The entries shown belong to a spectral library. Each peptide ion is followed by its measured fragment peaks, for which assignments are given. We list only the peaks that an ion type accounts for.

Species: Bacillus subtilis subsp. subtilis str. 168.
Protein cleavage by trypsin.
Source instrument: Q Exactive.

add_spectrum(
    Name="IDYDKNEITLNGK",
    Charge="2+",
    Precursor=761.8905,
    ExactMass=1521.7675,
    mz=[129.103, 136.076, 147.113, 186.124, 201.124, 204.135, 229.119, 318.177, 532.310, 888.479],
    abundance=[0.827, 0.883, 0.391, 0.181, 0.386, 1.000, 0.441, 0.489, 0.442, 0.173],
    ann=["y1-H2O", "Y immonium", "y1", "y2-H2O", "a2", "y2", "b2", "y3", "y5", "y8"]
)
P(correct): 99%